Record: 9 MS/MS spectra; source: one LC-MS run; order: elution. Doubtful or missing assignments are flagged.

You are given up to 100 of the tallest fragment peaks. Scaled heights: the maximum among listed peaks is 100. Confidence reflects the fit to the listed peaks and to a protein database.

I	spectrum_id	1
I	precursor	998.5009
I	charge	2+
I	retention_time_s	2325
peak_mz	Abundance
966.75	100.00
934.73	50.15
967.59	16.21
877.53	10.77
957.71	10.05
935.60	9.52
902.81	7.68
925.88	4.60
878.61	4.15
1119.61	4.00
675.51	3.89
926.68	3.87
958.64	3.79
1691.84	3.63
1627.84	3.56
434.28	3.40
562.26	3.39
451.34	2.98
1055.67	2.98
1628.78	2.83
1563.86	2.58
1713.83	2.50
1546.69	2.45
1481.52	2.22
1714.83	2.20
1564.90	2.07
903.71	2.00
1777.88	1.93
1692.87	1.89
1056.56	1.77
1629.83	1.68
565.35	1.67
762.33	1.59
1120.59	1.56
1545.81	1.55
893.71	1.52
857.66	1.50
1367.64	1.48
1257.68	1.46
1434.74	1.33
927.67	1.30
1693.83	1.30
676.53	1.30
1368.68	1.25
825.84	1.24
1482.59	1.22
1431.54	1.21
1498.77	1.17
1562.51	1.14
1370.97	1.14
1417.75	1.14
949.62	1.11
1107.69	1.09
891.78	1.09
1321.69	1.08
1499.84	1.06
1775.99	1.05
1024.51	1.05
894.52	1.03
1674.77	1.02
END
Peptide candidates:
#1 [iTRAQ8plex]-EQLSDMM[Dioxidation]M[Oxidation]INK[iTRAQ8plex] 20%
#2 [iTRAQ8plex]-EQLSDM[Dioxidation]MM[Oxidation]INK[iTRAQ8plex] 15%
#3 anything else 65%
The peaks do not settle the modification site.
Assignments for the leading candidate:
451.34  y1
1119.61  y6
562.26  b2
675.51  b3
877.53  b5
676.53  b3 isotope
878.61  b5 isotope
1120.59  y6 isotope

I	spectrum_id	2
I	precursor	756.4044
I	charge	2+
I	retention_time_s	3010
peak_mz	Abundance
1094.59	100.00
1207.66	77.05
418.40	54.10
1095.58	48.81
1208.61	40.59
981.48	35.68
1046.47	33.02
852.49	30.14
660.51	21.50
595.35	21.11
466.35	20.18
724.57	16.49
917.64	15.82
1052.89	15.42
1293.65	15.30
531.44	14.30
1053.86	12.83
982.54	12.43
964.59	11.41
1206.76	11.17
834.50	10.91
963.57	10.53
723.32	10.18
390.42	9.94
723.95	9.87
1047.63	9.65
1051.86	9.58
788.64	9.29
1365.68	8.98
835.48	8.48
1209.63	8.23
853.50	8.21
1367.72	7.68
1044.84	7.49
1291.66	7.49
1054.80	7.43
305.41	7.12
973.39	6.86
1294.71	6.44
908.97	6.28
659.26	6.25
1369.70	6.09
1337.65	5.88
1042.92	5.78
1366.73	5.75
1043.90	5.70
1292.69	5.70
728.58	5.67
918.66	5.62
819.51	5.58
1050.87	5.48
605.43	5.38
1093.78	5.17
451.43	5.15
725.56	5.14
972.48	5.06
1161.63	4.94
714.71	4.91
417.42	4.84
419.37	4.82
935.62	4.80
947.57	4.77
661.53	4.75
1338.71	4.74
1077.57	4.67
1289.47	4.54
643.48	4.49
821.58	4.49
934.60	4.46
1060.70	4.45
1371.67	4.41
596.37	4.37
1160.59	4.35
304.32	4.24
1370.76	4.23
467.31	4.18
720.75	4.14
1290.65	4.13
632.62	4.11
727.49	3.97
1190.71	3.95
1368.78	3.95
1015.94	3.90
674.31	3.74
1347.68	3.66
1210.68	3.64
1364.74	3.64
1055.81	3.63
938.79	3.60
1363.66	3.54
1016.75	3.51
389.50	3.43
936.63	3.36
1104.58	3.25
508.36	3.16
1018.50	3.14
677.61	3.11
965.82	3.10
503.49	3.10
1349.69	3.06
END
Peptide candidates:
#1 [iTRAQ8plex]-ILEQEEYQR 99%
Error: +0.5 ppm | Order taken from the database: Y7-R9
Assignments:
466.35  y3
595.35  y4
724.57  y5
852.49  y6
981.48  y7
1094.59  y8
418.40  b1
531.44  b2
660.51  b3
788.64  b4
917.64  b5
1046.47  b6
834.50  y6-H2O
963.57  y7-H2O
1077.57  y8-NH3
390.42  a1
503.49  a2
419.37  b1 isotope
467.31  y3 isotope
596.37  y4 isotope
661.53  b3 isotope
725.56  y5 isotope
853.50  y6 isotope
918.66  b5 isotope
982.54  y7 isotope
1047.63  b6 isotope
1095.58  y8 isotope

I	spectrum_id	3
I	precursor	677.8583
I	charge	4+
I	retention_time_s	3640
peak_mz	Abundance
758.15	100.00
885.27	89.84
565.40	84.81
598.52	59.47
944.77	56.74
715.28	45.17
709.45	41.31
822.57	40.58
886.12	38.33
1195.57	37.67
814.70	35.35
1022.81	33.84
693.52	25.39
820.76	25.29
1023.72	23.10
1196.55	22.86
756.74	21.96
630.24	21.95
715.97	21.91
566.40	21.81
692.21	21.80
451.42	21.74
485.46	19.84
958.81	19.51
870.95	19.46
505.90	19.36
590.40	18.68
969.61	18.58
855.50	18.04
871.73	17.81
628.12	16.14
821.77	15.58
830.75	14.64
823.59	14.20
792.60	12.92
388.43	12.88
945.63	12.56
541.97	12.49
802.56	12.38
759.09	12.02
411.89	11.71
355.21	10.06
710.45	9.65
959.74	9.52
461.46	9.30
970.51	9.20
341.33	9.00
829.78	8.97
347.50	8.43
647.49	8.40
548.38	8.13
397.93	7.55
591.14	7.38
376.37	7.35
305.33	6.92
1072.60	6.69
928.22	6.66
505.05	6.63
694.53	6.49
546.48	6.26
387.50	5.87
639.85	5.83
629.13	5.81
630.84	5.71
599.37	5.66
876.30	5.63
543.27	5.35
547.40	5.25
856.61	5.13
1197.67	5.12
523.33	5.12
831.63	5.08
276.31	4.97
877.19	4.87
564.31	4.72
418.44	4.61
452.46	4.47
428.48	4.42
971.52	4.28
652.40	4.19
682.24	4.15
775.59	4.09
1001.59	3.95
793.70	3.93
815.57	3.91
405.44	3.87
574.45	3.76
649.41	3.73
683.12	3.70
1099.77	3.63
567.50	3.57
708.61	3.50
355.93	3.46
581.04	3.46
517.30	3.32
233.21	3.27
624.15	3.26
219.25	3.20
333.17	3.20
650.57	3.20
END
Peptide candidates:
#1 [iTRAQ8plex]-AELEQ[Deamidated]HLEQEQEFQVNK[iTRAQ8plex] 45%
#2 [iTRAQ8plex]-AELEQHLEQEQEFQVNK[iTRAQ8plex] selected as M+1 30%
#3 [iTRAQ8plex]-AELEQHLEQEQ[Deamidated]EFQVNK[iTRAQ8plex] 5%
#4 [iTRAQ8plex]-AELEQHLEQ[Deamidated]EQEFQVNK[iTRAQ8plex] 5%
Deamidation and a 13C precursor both add about 1 Da.
Assignments for the leading candidate:
451.42  y1
565.40  y2
792.60  y4
376.37  b1
885.27  b12(2+)
1022.81  b14(2+)
1072.60  b15(2+)
548.38  y2-NH3
647.49  y3-NH3
590.40  a3
452.46  y1 isotope
566.40  y2 isotope
793.70  y4 isotope

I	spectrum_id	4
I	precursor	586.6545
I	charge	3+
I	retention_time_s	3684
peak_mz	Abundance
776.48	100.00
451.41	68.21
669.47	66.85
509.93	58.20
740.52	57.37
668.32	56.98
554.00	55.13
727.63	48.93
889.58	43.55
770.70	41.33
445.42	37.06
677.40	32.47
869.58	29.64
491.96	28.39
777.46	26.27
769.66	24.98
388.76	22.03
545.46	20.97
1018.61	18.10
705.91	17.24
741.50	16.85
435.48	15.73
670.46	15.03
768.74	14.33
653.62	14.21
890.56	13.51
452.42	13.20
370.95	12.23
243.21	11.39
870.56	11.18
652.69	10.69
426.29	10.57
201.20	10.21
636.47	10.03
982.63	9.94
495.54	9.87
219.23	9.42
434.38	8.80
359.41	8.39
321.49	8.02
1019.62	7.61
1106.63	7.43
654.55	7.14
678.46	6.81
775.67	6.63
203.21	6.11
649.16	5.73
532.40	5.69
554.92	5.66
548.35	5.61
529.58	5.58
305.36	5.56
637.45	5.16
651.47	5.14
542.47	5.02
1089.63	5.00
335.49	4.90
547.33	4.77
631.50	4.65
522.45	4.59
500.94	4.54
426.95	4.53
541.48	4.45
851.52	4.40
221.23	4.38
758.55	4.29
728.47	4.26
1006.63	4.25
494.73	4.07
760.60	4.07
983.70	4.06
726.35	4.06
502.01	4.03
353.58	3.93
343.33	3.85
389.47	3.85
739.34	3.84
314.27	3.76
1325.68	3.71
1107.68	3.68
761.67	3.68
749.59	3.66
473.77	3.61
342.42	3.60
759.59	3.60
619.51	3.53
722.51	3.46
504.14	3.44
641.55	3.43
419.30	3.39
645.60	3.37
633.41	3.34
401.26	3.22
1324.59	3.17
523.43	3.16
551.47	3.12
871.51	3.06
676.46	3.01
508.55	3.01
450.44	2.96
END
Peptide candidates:
#1 [iTRAQ8plex]-ENEVLEAW[Dioxidation]K[iTRAQ8plex] 90%
Error: -2.3 ppm | Order taken from the database: E1-N2
Assignments:
451.41  y1
669.47  y2
740.52  y3
370.95  y3(2+)
869.58  y4
435.48  y4(2+)
982.63  y5
491.96  y5(2+)
541.48  y6(2+)
548.35  b2
677.40  b3
776.48  b4
388.76  b4(2+)
889.58  b5
445.42  b5(2+)
1018.61  b6
509.93  b6(2+)
1089.63  b7
545.46  b7(2+)
651.47  y2-H2O
722.51  y3-H2O
851.52  y4-H2O
426.29  y4-H2O(2+)
434.38  b1 or y1-NH3
452.42  y1 isotope
670.46  y2 isotope
678.46  b3 isotope
741.50  y3 isotope
777.46  b4 isotope
870.56  y4 isotope
890.56  b5 isotope
983.70  y5 isotope
1019.62  b6 isotope

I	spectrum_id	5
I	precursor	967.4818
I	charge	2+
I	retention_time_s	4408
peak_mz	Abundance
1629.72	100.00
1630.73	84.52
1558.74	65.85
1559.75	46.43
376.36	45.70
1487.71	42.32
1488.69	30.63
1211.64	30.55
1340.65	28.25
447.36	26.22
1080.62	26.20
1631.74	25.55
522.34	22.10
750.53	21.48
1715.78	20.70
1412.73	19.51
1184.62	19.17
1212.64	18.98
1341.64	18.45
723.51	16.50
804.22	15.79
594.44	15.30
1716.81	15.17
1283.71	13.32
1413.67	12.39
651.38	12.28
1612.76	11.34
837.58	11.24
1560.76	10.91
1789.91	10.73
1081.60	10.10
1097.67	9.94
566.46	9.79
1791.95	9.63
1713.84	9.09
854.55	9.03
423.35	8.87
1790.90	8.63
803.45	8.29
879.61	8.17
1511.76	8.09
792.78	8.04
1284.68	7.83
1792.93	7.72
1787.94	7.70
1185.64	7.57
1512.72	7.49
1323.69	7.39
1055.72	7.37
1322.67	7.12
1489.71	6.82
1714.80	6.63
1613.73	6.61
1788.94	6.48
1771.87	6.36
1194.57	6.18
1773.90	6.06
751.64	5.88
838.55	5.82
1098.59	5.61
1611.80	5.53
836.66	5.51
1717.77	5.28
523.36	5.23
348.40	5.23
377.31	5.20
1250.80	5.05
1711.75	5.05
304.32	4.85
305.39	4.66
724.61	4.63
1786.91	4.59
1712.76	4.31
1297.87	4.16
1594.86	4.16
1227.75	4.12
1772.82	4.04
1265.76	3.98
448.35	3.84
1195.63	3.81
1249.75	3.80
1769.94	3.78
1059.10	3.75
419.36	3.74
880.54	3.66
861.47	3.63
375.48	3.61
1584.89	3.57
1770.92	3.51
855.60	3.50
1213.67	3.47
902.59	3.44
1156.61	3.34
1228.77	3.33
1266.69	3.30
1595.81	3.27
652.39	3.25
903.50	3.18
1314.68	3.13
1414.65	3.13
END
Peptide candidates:
#1 [iTRAQ8plex]-AAFENW[Dioxidation]EVEVTFR 90%
Error: -1.8 ppm | Order taken from the database: F12-R13
Assignments:
423.35  y3
522.34  y4
651.38  y5
750.53  y6
879.61  y7
1097.67  y8
1211.64  y9
1340.65  y10
1487.71  y11
1558.74  y12
376.36  b1
447.36  b2
594.44  b3
723.51  b4
837.58  b5
1055.72  b6
1184.62  b7
1283.71  b8
1412.73  b9
1511.76  b10
1612.76  b11
304.32  y2-H2O
861.47  y7-H2O
1080.62  y8-NH3
1194.57  y9-NH3
1322.67  y10-H2O
1323.69  y10-NH3
1265.76  b8-H2O
1594.86  b11-H2O
348.40  a1
419.36  a2
566.46  a3
1156.61  a7
1584.89  a11
377.31  b1 isotope
448.35  b2 isotope
523.36  y4 isotope
652.39  y5 isotope
724.61  b4 isotope
751.64  y6 isotope
838.55  b5 isotope
880.54  y7 isotope
1081.60  y8-NH3 isotope
1098.59  y8 isotope
1185.64  b7 isotope
1195.63  y9-NH3 isotope
1212.64  y9 isotope
1284.68  b8 isotope
1341.64  y10 isotope
1413.67  b9 isotope
1488.69  y11 isotope
1512.72  b10 isotope
1559.75  y12 isotope
1613.73  b11 isotope

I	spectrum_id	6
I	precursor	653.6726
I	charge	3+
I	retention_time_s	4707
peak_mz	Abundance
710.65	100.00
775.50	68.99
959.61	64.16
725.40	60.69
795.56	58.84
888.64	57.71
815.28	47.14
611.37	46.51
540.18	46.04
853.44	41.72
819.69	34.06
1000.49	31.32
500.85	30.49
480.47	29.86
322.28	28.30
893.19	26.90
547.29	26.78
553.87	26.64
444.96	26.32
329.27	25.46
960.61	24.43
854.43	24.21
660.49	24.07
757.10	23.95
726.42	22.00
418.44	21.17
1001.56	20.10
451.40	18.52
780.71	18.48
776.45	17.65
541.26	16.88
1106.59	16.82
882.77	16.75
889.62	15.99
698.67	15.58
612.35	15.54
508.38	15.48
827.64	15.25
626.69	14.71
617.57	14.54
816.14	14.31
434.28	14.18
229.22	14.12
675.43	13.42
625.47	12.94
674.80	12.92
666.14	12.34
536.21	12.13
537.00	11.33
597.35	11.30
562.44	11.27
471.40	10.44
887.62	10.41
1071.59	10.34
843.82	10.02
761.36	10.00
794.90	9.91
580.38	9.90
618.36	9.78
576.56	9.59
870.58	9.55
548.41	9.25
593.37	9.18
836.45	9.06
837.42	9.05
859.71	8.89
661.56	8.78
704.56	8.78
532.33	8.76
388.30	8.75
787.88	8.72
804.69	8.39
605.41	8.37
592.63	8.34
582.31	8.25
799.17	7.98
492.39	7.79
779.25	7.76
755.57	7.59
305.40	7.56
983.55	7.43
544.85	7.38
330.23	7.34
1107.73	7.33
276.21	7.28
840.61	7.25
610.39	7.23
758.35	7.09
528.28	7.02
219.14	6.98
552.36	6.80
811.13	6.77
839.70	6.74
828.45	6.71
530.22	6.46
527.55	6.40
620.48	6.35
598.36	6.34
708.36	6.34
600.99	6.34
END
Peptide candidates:
#1 [iTRAQ8plex]-ELLDLAM[Oxidation]QNAW[Dioxidation]FR 90%
Error: +4.3 ppm | Order taken from the database: none
Assignments:
322.28  y2
540.18  y3
611.37  y4
725.40  y5
853.44  y6
1000.49  y7
500.85  y7(2+)
1071.59  y8
536.21  y8(2+)
434.28  b1
660.49  b3
775.50  b4
888.64  b5
959.61  b6
480.47  b6(2+)
1106.59  b7
553.87  b7(2+)
710.65  b10(2+)
819.69  b11(2+)
893.19  b12(2+)
708.36  y5-NH3
983.55  y7-NH3
870.58  b5-H2O
544.85  b7-H2O(2+)
541.26  y3 isotope
612.35  y4 isotope
661.56  b3 isotope
726.42  y5 isotope
776.45  b4 isotope
854.43  y6 isotope
889.62  b5 isotope
960.61  b6 isotope
1001.56  y7 isotope
1107.73  b7 isotope

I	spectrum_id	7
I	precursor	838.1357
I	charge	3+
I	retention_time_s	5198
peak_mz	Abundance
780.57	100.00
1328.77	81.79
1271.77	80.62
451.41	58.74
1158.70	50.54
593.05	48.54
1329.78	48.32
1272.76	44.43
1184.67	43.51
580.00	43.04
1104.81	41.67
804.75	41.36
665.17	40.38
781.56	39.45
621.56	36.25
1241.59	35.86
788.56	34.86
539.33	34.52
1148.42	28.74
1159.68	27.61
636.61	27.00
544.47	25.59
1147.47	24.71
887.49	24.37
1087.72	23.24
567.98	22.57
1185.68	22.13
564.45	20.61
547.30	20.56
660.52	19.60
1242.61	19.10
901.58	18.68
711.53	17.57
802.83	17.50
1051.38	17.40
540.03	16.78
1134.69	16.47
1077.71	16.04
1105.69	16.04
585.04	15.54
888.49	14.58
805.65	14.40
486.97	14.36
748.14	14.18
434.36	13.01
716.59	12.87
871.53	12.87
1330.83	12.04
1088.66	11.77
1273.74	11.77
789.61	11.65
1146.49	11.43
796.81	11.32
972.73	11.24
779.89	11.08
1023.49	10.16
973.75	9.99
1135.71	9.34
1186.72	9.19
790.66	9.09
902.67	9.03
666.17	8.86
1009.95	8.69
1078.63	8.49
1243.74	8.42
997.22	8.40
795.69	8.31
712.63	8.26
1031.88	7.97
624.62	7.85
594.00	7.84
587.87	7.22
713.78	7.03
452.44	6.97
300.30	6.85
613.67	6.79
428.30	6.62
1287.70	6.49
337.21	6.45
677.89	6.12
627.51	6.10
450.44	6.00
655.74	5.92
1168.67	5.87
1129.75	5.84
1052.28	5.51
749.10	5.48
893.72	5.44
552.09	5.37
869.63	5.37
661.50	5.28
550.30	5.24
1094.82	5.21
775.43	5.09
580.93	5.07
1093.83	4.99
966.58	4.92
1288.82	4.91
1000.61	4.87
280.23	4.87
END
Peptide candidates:
#1 [iTRAQ8plex]-ELLQLADALGPSIC[Carbamidomethyl]M[Dioxidation]LK[iTRAQ8plex] 90%
Error: -2.0 ppm | Order taken from the database: E1-L2, D7-A8, P11-S12
Assignments:
451.41  y1
564.45  y2
887.49  y4
1000.61  y5
1184.67  y7
593.05  y7(2+)
1241.59  y8
621.56  y8(2+)
677.89  y9(2+)
547.30  b2
660.52  b3
788.56  b4
901.58  b5
972.73  b6
1158.70  b8
580.00  b8(2+)
1271.77  b9
636.61  b9(2+)
1328.77  b10
665.17  b10(2+)
893.72  b14(2+)
627.51  b9-H2O(2+)
748.14  b12-H2O(2+)
804.75  b13-H2O(2+)
434.36  b1 or y1-NH3
544.47  y6(2+) or b7(2+)
1087.72  b7 or y6
452.44  y1 isotope
661.50  b3 isotope
789.61  b4 isotope
888.49  y4 isotope
902.67  b5 isotope
1159.68  b8 isotope
1185.68  y7 isotope
1242.61  y8 isotope
1272.76  b9 isotope
1329.78  b10 isotope

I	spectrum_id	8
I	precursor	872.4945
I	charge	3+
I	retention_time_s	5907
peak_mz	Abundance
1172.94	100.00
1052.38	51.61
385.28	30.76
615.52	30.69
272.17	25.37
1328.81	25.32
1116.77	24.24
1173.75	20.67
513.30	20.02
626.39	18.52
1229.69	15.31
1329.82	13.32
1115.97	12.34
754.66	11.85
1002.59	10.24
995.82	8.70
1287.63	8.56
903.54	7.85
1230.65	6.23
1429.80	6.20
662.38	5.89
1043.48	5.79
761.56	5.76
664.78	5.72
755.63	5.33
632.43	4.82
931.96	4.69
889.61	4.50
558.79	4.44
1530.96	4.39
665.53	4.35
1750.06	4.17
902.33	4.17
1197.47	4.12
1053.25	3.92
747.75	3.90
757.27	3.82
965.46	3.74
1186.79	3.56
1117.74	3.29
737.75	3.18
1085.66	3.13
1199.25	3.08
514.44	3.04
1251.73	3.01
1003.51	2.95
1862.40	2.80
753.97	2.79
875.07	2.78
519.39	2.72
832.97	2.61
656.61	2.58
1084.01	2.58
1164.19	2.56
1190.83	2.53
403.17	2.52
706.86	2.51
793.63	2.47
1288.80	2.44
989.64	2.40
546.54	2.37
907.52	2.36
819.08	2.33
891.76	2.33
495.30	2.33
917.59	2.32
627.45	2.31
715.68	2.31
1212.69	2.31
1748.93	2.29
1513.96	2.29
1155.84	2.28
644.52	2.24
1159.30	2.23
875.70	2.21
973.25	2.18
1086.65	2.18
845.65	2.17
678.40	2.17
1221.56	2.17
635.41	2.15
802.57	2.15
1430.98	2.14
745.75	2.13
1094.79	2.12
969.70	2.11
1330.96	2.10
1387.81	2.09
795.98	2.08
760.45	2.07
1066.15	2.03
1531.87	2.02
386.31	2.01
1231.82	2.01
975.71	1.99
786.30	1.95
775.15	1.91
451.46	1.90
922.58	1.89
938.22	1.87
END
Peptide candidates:
#1 [iTRAQ8plex]-DVIEQLNLVTTW[Dioxidation]LQLQIPR 90%
Error: -0.8 ppm | Order taken from the database: D1-V2, N7-L8, L13-Q14, P18-R19
Assignments:
272.17  y2
385.28  y3
513.30  y4
626.39  y5
1085.66  y8
1186.79  y9
1287.63  y10
644.52  y10(2+)
519.39  b2
632.43  b3
761.56  b4
889.61  b5
1002.59  b6
1229.69  b8
615.52  b8(2+)
1328.81  b9
1429.80  b10
1530.96  b11
1748.93  b12
875.07  b12(2+)
995.82  b14(2+)
1052.38  b15(2+)
1115.97  b16(2+)
1172.94  b17(2+)
495.30  y4-H2O
386.31  y3 isotope
514.44  y4 isotope
627.45  y5 isotope
1003.51  b6 isotope
1086.65  y8 isotope
1230.65  b8 isotope
1288.80  y10 isotope
1329.82  b9 isotope
1430.98  b10 isotope
1531.87  b11 isotope

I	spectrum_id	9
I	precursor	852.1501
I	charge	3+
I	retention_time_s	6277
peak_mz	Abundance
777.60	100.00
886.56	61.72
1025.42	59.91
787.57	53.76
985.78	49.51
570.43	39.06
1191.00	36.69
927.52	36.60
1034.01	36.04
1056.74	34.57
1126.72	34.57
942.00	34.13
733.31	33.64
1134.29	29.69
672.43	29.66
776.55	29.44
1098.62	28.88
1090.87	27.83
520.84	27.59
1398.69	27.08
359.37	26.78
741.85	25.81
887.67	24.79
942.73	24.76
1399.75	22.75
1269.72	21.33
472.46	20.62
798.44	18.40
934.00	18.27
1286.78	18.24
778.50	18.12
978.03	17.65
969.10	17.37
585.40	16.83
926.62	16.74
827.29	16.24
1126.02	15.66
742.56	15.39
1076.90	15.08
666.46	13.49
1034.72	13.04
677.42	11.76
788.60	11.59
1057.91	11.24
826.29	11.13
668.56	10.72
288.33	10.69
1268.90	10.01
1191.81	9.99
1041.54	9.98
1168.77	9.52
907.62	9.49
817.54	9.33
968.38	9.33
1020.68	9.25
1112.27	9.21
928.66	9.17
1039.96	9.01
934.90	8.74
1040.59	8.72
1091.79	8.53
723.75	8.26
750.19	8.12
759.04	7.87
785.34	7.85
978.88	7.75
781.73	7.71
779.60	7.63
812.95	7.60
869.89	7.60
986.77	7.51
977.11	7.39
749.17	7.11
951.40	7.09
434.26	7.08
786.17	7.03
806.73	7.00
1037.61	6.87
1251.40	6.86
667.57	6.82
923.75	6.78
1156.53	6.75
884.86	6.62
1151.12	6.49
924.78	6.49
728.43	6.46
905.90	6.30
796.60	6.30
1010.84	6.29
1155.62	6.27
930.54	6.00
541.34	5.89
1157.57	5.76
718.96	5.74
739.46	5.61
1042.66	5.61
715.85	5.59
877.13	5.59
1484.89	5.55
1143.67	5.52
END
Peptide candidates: unknown

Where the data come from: The biological source of the sample is Rattus rattus. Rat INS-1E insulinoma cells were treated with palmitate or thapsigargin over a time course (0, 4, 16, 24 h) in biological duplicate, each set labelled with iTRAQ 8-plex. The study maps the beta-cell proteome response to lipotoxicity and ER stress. Sample details: material: INS-1E insulinoma cells; strain: INS-1E. The peptides result from digestion with trypsin. MS instrument: LTQ Orbitrap Velos | fragmentation: CID. Low-resolution MS/MS; allow 0.5 m/z on fragment masses.